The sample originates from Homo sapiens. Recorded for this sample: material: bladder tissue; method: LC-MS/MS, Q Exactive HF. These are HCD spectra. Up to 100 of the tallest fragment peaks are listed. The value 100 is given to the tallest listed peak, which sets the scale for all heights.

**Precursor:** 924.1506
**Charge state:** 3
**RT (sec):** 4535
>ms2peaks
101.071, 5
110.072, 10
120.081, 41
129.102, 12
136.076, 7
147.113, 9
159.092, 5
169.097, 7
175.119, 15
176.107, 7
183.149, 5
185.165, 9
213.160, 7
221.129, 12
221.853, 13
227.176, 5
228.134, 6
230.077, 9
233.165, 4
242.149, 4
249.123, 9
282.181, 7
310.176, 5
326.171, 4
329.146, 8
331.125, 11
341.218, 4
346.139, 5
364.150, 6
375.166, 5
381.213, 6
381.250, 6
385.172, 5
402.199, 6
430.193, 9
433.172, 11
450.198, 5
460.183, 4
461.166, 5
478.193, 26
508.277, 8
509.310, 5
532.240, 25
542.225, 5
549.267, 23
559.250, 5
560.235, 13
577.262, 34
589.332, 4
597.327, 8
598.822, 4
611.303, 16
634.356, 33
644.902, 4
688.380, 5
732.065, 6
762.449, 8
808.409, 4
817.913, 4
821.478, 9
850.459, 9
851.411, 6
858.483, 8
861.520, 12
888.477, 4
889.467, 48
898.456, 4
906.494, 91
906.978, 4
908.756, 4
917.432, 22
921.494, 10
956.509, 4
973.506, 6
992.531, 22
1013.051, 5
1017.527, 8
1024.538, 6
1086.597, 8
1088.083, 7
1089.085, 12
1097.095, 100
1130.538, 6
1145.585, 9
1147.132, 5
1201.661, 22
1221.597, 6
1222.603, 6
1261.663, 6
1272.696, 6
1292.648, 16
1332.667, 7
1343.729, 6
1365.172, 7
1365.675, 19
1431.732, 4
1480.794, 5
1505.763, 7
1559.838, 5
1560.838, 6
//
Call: FTDNVPALVQGFHAAPQDVKPNYLK with an M+1 precursor [0.90]
Mods: none
Formula: C128H193N33O36
Calculated monoisotopic mass: 2768.4286 Da
Backbone bonds with an ion: 15 of 24
Source protein: MMS19 nucleotide excision repair protein homolog (MMS19, Q96T76)
Position in protein: 869-893
Organism: Homo sapiens
Neutral mass: 2769.430 Da (M+1 peak)
Explained peaks: {"y20^2": 1097.095, "imm F": 120.081, "b5": 577.262, "y5": 634.356, "b4": 478.193, "a5": 549.267, "y10": 1201.661, "b5-NH3": 560.235, "a2": 221.129, "y7": 861.520, "y1-H2O": 129.102, "int TDN": 331.125, "imm H": 110.072, "y1": 147.113, "b2": 249.123, "int TDNV": 430.193, "y6": 762.449, "int DNV": 329.146, "y9-H2O": 1086.597, "y20-H2O^2": 1088.083, "int PAL": 282.181, "imm Y": 136.076, "int VPAL": 381.250, "y12": 1343.729, "y11": 1272.696, "b3": 364.150, "y13": 1480.794, "y18^2": 1013.051, "imm Q": 101.071, "a4": 450.198, "b4-NH3": 461.166, "b3-H2O": 346.139, "int PNY": 375.166, "b5-H2O": 559.250, "int PALVQ": 509.310, "y16-NH3^2": 898.456, "y17^2": 956.509, "y16^2": 906.978, "b4-H2O": 460.183, "int LVQ": 341.218}